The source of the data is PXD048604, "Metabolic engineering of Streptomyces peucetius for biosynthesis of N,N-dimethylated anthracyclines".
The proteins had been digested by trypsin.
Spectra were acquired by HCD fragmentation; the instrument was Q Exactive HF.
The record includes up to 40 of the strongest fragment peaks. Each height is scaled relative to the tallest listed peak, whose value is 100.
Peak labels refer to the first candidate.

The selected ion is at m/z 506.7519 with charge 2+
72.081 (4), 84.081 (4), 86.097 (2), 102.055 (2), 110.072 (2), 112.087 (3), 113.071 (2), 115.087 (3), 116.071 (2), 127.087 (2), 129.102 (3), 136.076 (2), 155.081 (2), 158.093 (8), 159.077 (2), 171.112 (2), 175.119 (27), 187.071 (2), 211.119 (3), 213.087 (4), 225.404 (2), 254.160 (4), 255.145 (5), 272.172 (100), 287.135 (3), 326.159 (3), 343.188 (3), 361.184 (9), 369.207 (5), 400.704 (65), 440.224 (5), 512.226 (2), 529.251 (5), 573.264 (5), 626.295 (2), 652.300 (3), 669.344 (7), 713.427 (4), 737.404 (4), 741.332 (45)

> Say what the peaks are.
y1 = 175.119, y2 = 272.172, b2 = 343.188, b4 = 529.251, b6 = 741.332, y1-NH3 = 158.093, y2-H2O = 254.160, y2-NH3 = 255.145, y6-H2O = 652.300, b2-NH3 = 326.159, b4-NH3 = 512.226, int. GE-CO = 159.077, int. GE = 187.071, int. PD = 213.087, int. RGEP = 440.224, E immonium = 102.055, R-NH3 immonium = 112.087

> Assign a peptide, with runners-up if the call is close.
  WRGEPDPR, probability 0.99

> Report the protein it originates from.
citrate synthase (unknown stereospecificity) (OGH68_15845, A0ABY6I728), residues 149 to 156.

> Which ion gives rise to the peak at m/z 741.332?
m/z 741.332 = b6; the first 6 residues (WRGEPD), charge 1+.

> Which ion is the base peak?
The peak at m/z 272.172 comes from y2, that is, the last 2 residues (PR), charge 1+.

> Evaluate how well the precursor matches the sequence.
A theoretical m/z of 506.7516 puts the error at +0.6 ppm.